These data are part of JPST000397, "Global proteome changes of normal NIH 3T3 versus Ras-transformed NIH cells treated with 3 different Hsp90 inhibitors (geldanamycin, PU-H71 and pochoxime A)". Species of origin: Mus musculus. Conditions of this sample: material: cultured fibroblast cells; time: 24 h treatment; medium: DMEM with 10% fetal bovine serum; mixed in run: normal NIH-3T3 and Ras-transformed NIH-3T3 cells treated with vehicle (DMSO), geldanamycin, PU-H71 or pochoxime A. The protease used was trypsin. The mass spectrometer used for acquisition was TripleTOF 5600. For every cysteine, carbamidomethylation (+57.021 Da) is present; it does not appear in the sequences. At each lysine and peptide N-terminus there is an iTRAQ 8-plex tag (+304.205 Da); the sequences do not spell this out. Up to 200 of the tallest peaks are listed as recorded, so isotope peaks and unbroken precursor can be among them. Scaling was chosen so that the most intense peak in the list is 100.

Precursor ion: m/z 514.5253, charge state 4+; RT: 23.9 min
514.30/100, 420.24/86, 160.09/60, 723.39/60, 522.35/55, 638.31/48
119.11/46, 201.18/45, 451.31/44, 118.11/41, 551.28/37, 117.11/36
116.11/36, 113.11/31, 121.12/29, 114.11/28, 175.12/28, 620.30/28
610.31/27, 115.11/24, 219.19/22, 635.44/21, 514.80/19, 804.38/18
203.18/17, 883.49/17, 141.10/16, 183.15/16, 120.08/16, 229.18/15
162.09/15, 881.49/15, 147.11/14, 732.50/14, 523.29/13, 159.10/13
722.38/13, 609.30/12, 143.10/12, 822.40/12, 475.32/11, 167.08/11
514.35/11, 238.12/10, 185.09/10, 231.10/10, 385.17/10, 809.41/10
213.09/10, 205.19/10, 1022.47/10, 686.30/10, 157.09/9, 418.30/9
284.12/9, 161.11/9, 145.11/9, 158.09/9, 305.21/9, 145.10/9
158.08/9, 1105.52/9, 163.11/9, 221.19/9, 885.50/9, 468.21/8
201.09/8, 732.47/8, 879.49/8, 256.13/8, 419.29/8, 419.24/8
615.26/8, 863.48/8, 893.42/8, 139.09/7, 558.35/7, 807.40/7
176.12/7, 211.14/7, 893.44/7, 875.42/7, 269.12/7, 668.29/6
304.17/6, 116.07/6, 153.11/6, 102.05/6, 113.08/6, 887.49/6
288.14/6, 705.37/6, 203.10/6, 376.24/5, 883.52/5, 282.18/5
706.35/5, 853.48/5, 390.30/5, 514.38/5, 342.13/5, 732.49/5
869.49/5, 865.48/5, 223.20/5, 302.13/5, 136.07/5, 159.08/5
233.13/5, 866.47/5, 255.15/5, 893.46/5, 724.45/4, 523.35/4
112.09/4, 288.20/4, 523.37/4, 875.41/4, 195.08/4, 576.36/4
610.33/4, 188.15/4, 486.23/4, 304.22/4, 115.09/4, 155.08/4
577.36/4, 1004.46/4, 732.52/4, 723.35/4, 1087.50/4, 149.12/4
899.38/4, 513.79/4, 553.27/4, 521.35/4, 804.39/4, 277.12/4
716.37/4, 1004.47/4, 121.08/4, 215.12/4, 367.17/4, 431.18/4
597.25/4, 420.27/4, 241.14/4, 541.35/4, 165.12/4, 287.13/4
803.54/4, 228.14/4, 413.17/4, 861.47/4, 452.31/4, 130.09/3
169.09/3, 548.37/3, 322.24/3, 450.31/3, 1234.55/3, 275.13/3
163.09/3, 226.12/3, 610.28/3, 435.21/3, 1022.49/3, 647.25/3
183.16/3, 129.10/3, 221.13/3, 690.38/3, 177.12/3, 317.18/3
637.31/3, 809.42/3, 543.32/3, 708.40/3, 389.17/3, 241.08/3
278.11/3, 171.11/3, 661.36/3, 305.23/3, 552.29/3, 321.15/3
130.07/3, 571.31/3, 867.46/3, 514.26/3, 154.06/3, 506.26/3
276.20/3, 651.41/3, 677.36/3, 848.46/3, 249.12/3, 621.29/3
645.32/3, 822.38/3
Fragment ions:
451.31 → y1
522.35 → y2
635.44 → y3
732.50 → y4
420.24 → b1
551.28 → b2
638.31 → b3
822.40 → b5
893.44 → b6
1022.47 → b7
809.42 → y13-H2O²⁺
620.30 → b3-H2O
804.38 → b5-H2O
875.42 → b6-H2O
1004.46 → b7-H2O
1105.52 → b8-H2O
1234.55 → b9-H2O
523.29 → a2
610.31 → a3
238.12 → internal-PSA-H2O
256.13 → internal-PSA
282.18 → internal-APL
284.12 → internal-AET-H2O
302.13 → internal-AET
385.17 → internal-PSAE
431.18 → internal-AETE
615.26 → internal-PSAETE
102.05 → E immonium
113.11 → reporter ion
114.11 → reporter ion
115.11 → reporter ion
116.11 → reporter ion
117.11 → reporter ion
118.11 → reporter ion
119.11 → reporter ion
121.12 → reporter ion
452.31 → y1 13C
523.35 → y2 13C
Possible identities:
- DMSPSAETEAPLAK [very strong, 99%]
Intensity explained: 39% | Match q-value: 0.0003 | Measured neutral mass: 2054.072 Da